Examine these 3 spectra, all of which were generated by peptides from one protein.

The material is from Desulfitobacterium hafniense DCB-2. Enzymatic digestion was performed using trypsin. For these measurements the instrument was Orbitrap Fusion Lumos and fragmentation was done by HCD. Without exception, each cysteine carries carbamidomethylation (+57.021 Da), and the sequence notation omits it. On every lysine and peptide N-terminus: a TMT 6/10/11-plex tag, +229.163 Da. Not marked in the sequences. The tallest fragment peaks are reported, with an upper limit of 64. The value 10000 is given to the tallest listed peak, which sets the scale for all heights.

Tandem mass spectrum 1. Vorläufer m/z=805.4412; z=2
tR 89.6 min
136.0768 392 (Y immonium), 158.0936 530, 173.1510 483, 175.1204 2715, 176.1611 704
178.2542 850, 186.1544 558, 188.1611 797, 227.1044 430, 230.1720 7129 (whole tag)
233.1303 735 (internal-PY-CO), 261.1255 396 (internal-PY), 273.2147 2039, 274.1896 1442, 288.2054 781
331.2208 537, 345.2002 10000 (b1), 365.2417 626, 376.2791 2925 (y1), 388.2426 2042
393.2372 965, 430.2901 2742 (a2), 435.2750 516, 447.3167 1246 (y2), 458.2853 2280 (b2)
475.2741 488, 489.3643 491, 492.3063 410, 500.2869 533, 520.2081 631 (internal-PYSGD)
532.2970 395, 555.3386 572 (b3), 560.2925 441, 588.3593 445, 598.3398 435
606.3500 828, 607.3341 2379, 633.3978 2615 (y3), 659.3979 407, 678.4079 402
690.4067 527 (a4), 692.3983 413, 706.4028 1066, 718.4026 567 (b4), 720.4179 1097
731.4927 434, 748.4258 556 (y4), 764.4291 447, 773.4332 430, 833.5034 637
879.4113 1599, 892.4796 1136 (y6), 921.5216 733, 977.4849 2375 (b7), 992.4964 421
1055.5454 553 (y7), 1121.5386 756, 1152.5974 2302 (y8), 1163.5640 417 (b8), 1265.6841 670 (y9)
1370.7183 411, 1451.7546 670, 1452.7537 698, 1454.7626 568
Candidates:
- DLPYSGDWAK, probability 99%

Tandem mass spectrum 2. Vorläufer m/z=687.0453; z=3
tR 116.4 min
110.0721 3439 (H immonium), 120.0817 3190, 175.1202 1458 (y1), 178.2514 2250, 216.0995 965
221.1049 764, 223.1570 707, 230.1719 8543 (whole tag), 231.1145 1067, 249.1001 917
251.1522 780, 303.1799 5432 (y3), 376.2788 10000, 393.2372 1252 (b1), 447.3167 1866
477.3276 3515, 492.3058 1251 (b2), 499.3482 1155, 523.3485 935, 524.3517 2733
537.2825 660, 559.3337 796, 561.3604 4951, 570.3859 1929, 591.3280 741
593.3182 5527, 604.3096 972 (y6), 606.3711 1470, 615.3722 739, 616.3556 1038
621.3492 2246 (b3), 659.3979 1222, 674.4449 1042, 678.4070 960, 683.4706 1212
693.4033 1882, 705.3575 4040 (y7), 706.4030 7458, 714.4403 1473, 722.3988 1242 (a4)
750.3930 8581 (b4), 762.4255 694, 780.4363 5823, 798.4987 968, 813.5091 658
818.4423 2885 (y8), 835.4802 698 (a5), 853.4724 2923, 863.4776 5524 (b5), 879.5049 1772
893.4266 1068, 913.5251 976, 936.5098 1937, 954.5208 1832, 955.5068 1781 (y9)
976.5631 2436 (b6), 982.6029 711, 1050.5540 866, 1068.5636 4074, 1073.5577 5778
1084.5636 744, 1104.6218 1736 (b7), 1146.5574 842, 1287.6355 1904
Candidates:
- YVEEIIQHLTSVDGAR, probability 99%
Probably mixed in: SFEIFTNLVSSETK (3+, m/z 687.39): 376.28 = y1; 477.33 = y2; 593.32 = b3; 606.37 = y3; 693.40 = y4; 706.40 = b4; 780.44 = y5; 853.47 = b5; 879.50 = y6; 954.52 = b6; 1068.56 = b7

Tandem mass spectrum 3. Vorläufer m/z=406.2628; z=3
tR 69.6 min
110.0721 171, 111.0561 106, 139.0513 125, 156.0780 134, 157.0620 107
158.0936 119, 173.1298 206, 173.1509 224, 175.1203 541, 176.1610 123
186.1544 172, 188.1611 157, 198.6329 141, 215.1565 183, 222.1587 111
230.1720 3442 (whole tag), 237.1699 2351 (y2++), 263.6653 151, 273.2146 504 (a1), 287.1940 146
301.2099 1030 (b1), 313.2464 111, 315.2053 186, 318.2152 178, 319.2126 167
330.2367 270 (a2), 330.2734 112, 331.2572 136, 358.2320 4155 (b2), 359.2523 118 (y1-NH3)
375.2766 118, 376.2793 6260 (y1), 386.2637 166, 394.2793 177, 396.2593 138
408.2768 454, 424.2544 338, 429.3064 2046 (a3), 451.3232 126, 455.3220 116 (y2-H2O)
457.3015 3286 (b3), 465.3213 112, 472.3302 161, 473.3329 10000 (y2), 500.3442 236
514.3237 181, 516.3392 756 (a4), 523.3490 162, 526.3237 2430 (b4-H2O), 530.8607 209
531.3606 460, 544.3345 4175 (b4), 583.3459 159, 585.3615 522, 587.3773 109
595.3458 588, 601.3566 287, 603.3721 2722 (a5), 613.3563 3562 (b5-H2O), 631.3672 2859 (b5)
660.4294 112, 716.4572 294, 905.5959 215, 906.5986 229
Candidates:
- AGVSSLPK, probability 99%

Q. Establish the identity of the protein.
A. Swt1-like HEPN domain-containing protein (Dhaf_0639, B8FV58).

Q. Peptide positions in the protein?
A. DLPYSGDWAK (51-60), AGVSSLPK (298-305), YVEEIIQHLTSVDGAR (1083-1098).

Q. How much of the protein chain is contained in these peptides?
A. The sequence coverage is 34 of 1137 residues, equal to 3%.